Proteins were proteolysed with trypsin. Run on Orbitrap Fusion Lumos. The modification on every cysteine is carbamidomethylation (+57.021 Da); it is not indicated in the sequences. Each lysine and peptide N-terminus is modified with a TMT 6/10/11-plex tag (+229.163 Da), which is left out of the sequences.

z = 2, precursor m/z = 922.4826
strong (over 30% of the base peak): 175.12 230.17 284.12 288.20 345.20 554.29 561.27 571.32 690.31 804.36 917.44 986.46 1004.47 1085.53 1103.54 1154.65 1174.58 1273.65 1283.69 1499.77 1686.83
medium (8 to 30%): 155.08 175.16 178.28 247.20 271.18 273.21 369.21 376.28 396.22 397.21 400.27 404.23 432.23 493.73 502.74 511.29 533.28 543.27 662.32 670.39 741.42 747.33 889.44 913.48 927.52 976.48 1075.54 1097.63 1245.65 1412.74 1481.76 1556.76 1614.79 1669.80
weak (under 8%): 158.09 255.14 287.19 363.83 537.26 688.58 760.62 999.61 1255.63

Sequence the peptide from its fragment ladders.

Precursor m/z = 922.4826, charge = 2+, neutral mass = 1842.951 Da.

y series, reading in from the C-terminus, initial value water plus a proton (19.018):
y1 175.12: +156.10 = R
y2 288.20: +113.08 = L/I
y(n) 571.32: +283.12 = a gap that fits P + W (order open)
y(n) 670.39: +99.07 = V
y(n) 741.42: +71.03 = A
y(n) 927.52: +186.10 = a gap that fits S + V (order open)
y(n) 1097.63: +170.11 = a gap that fits A + V, or G + L/I (order open)
y(n) 1154.65: +57.02 = G
y(n) 1283.69: +129.04 = E
y(n) 1412.74: +129.05 = E
y(n) 1499.77: +87.03 = S
Delta (MH+ - last y): 344.19 = D with the terminal +229.16

Stepping through the b ions from the N-terminus, beginning from a proton (1.007):
b1 345.20: +344.19 = D with the terminal +229.16
b2 432.23: +87.03 = S
b3 561.27: +129.04 = E
b4 690.31: +129.04 = E
b5 747.33: +57.02 = G
b6 804.36: +57.03 = G
b7 917.44: +113.08 = L/I
b8 1004.47: +87.03 = S
b9 1103.54: +99.07 = V
b10 1174.58: +71.04 = A
b11 1273.65: +99.07 = V
b(n) 1556.76: +283.11 = residues left unassigned
Last b ion to whole peptide (MH+, less water): 269.19 = a gap that fits L/I + R (order open)

Putting the steps together: DSEEGGLSVAV[gap 283.11]LR. This is not a full sequence. Mass does not tell L from I, so L stands for either.

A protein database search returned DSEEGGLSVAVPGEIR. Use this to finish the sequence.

- PGE: calculated 283.117, observed 283.11
Total: 1842.953 Da calculated, 1842.951 Da from the precursor.

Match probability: 0.99
Fragment annotation: [(155.08, "PG internal"), (158.09, "y1-NH3"), (175.12, "y1"), (230.17, "whole tag"), (271.18, "y2-NH3"), (284.12, "PGE internal"), (288.20, "y2"), (345.20, "b1"), (397.21, "PGEI internal"), (404.23, "a2"), (432.23, "b2"), (533.28, "a3"), (554.29, "y5-NH3"), (561.27, "b3"), (571.32, "y5"), (662.32, "a4"), (670.39, "y6"), (690.31, "b4"), (741.42, "y7"), (747.33, "b5"), (804.36, "b6"), (889.44, "a7"), (913.48, "p-H2O(2+)"), (917.44, "b7"), (927.52, "y9"), (976.48, "a8"), (986.46, "b8-H2O"), (1004.47, "b8"), (1075.54, "a9"), (1085.53, "b9-H2O"), (1097.63, "y11"), (1103.54, "b9"), (1154.65, "y12"), (1174.58, "b10"), (1245.65, "a11"), (1255.63, "b11-H2O"), (1273.65, "b11"), (1283.69, "y13"), (1412.74, "y14"), (1481.76, "y15-H2O"), (1499.77, "y15"), (1556.76, "b14")]